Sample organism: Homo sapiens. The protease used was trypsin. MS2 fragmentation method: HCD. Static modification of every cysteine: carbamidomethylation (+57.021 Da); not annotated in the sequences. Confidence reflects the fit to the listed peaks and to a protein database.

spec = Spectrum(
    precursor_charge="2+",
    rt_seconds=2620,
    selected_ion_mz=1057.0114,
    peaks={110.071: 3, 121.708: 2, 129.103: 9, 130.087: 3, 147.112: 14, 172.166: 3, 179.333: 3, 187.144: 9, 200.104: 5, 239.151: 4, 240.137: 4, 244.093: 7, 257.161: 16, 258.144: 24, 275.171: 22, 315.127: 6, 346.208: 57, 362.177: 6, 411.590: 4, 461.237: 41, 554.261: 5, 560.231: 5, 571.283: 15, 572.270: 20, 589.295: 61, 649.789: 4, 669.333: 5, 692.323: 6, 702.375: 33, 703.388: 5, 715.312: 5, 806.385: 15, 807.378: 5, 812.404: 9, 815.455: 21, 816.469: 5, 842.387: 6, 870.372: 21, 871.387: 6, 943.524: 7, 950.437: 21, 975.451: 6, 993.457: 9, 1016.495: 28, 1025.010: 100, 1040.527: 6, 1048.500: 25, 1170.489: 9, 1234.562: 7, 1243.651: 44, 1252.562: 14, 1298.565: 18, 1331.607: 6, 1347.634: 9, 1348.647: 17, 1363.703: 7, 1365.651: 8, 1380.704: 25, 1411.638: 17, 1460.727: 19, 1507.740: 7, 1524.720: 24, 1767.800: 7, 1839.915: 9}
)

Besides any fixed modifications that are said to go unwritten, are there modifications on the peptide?
Yes. To be listed: oxidation on M3.

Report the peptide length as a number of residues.
17 residues long.

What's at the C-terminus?
K = lysine.

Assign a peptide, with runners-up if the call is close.
- TLM(+15.99)ENQHWNQLIQDAQK (prob. 99%)

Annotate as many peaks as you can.
147.112 y1
275.171 y2
346.208 y3
461.237 y4
589.295 y5
702.375 y6
815.455 y7
943.524 y8
1243.651 y10
1380.704 y11
362.177 b3
870.372 b7
1170.489 b9
1298.565 b10
649.789 b10++
1411.638 b11
1524.720 b12
1767.800 b14
129.103 y1-H2O
130.087 y1-NH3
257.161 y2-H2O
258.144 y2-NH3
571.283 y5-H2O
572.270 y5-NH3
1040.527 y9-NH3
715.312 b6-H2O
1234.562 b10-CH4SO
1347.634 b11-CH4SO
1460.727 b12-CH4SO
975.451 b16-NH3++
187.144 a2
842.387 a7
1025.010 precursor-CH4SO++
1048.500 precursor-NH3++
200.104 internal AQ
244.093 internal EN
315.127 internal QDA
110.071 immonium H

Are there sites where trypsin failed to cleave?
There are none.

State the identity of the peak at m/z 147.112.
m/z 147.112, ion y1, the last residue (K), charge 1+.

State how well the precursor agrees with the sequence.
The calculated m/z equals 1057.0102; accordingly, the error equals +1.1 ppm.

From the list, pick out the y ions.
y1, y2, y3, y4, y5, y6, y7, y8, y10 and y11.